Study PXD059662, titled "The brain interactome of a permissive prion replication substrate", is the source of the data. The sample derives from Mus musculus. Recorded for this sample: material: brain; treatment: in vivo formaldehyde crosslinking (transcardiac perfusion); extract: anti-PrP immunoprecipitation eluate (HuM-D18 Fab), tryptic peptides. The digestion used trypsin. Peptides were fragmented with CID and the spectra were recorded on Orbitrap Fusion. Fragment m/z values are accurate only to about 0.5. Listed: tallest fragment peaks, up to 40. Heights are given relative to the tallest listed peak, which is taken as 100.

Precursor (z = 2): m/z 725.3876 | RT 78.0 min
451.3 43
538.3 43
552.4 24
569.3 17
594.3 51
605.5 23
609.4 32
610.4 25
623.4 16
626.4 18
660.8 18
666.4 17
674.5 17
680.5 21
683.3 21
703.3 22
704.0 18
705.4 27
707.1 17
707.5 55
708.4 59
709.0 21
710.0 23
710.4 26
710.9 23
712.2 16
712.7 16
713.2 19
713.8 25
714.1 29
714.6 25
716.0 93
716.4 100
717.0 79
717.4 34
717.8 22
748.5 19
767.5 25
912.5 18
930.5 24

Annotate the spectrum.
451.3 y1 | 538.3 y2 | 609.4 y3 | 680.5 y4 | 767.5 y5 | 930.5 y6 | 912.5 b9 | 716.4 prec-H2O(2+)

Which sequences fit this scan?
* YATALYSAASK[+304.2054]: 0.90

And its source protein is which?
ATP synthase peripheral stalk subunit OSCP, mitochondrial (Atp5po, Q9DB20), residues 41 to 51.

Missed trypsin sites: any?
It has none.

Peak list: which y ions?
y1, y2, y3, y4, y5 and y6.

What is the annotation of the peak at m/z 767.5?
At m/z 767.5: y5, corresponding to the last 5 residues (SAASK), charge 1+.